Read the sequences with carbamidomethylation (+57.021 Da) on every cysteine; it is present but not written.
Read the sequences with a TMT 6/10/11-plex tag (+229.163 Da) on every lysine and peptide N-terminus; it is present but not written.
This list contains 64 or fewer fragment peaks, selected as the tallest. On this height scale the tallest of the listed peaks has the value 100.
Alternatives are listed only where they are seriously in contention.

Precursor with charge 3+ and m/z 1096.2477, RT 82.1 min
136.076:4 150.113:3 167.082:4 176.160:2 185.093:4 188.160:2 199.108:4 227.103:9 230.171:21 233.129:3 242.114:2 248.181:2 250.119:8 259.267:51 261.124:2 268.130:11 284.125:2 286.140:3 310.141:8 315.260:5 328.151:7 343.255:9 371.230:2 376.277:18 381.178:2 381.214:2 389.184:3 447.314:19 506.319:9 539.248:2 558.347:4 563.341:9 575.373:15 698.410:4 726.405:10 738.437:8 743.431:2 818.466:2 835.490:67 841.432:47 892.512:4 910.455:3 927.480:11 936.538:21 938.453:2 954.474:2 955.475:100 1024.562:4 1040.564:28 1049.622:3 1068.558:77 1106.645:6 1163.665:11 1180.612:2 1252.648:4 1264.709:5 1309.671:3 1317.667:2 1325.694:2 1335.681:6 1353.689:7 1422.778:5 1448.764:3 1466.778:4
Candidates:
1. LYGYDNIPSTLPETAGTTGGLTPYQAK - 99%
Modified residues: only the fixed ones; Molecular formula: C143[13C]8H234N32[15N]2O47; Precursor mass error: +1.2 ppm; Bond coverage: 21 of 26; From protein: Phenylalanine--tRNA ligase beta subunit (pheT, P17922); Measured neutral mass: 3285.721 Da; Order taken from the database: P8-S9, P12-A15, G16-T17
Fragment annotation: 136.076 (immonium Y) | 167.082 (internal PS-H2O) | 185.093 (internal PS) | 199.108 (internal TP) | 227.103 (internal PE) | 230.171 (cleaved tag) | 233.129 (internal PY-CO) | 261.124 (internal PY) | 268.130 (internal PST-H2O) | 286.140 (internal PST) | 310.141 (internal PET-H2O) | 315.260 (a1) | 328.151 (internal PET) | 343.255 (b1) | 376.277 (y1) | 389.184 (internal PYQ) | 447.314 (y2) | 506.319 (b2) | 558.347 (y3-NH3) | 563.341 (b3) | 575.373 (y3) | 698.410 (a4) | 726.405 (b4) | 738.437 (y4) | 818.466 (y5-NH3) | 835.490 (y5) | 841.432 (b5) | 927.480 (a6) | 936.538 (y6) | 938.453 (b6-NH3) | 955.475 (b6) | 1040.564 (a7) | 1049.622 (y7) | 1068.558 (b7) | 1106.645 (y8) | 1163.665 (y9) | 1252.648 (b9) | 1264.709 (y10) | 1325.694 (a10) | 1335.681 (b10-H2O) | 1353.689 (b10) | 1422.778 (y12) | 1448.764 (b11-H2O) | 1466.778 (b11)

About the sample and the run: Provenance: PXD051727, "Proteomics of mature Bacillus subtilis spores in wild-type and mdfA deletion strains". Origin (species): Bacillus subtilis PY79. The sample: strain: PY79; material: mature spores; extract: high pH reversed-phase peptide fraction; fraction: 4. Enzyme: trypsin. Instrument | Orbitrap Fusion.